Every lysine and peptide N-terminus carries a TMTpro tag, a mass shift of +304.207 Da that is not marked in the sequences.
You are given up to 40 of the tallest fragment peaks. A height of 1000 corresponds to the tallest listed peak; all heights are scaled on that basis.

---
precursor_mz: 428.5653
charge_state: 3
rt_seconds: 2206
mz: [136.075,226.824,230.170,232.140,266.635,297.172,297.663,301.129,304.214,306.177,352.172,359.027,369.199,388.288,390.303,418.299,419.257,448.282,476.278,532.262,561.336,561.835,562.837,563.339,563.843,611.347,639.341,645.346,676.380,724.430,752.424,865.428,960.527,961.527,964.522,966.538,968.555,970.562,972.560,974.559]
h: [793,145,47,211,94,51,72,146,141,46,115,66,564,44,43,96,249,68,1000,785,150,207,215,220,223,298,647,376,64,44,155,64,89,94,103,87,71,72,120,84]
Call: NGYLYHGR
P(correct): 0.99
Modified residues: only the fixed ones
Elemental formula: C52[13C]7H87N15[15N]2O15
Monoisotopic mass: 1282.6743 Da
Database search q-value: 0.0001
Source protein: Large ribosomal subunit protein uL18 (rplR, Q6MJ28)
Species: Bdellovibrio bacteriovorus
Measured neutral mass: 1282.674 Da
Labelled peaks:
- imm Y, 136.075
- y2, 232.140
- y4++, 266.635
- internal-YH, 301.129
- y3-NH3, 352.172
- y3, 369.199
- b1, 419.257
- a2, 448.282
- b2, 476.278
- y4, 532.262
- a3, 611.347
- b3, 639.341
- y5, 645.346
- a4, 724.430
- b4, 752.424
- y7, 865.428

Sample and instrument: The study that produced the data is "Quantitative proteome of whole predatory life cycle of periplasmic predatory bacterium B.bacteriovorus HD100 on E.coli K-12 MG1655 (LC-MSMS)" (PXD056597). The origin of the sample is Bdellovibrio bacteriovorus HD100. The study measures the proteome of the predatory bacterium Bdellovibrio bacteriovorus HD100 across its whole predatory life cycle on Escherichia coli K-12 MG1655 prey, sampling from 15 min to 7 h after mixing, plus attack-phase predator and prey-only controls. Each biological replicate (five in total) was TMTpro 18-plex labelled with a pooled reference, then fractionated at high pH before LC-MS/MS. Recorded for this sample: strain: HD100 and K-12 MG1655; material: cell pellet; genotype: wild type; medium: Ca/HEPES buffer. Enzyme: trypsin. Acquisition was done on Orbitrap Fusion Lumos.